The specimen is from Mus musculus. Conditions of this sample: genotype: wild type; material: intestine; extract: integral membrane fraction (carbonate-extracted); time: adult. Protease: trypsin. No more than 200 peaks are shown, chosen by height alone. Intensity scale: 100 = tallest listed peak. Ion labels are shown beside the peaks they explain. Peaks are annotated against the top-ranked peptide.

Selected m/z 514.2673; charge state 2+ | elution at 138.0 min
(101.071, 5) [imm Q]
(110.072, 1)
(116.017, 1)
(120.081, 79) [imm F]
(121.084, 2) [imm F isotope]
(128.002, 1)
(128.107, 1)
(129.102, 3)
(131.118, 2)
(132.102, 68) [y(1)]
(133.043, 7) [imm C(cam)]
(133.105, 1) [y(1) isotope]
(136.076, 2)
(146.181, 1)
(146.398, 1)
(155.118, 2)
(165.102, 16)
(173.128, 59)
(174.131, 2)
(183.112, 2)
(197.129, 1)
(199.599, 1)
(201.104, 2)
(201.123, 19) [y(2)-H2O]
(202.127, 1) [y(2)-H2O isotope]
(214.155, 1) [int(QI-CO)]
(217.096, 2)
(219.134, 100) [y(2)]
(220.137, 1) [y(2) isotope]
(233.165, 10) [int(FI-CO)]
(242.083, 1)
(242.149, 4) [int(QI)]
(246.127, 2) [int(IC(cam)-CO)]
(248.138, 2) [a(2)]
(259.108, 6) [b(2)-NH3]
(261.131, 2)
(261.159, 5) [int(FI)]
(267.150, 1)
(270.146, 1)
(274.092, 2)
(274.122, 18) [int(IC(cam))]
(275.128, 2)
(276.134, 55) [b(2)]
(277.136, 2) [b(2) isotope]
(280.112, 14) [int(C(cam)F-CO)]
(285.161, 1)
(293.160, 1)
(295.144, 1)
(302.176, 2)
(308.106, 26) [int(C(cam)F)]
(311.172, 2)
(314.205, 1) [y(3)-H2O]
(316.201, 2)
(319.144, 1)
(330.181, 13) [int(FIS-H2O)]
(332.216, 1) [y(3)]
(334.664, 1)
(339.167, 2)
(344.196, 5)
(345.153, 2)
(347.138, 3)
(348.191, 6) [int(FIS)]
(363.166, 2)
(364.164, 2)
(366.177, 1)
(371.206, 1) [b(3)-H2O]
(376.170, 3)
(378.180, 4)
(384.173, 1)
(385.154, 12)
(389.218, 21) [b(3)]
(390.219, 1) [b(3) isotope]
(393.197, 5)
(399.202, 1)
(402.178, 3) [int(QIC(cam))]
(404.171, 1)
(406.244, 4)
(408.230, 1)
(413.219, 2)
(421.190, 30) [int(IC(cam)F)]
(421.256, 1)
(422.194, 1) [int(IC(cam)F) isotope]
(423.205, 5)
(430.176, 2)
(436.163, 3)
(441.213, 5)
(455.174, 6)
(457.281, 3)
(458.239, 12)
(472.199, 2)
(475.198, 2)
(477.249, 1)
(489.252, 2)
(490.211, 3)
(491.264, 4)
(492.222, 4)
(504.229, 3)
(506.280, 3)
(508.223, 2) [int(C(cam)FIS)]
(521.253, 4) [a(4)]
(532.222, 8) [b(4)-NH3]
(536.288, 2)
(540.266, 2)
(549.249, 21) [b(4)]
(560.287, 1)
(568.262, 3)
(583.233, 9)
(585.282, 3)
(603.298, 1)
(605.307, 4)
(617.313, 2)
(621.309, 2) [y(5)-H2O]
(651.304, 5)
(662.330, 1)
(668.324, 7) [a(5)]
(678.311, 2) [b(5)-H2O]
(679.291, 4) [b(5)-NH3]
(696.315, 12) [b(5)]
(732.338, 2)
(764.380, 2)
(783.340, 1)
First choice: FQIC(cam)FISI
Probability: 99%
Theoretical neutral mass: 1026.5208 Da; Share of listed intensity explained: 68%; Bonds covered: 6 of 7; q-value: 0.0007; Measured neutral mass: 1026.520 Da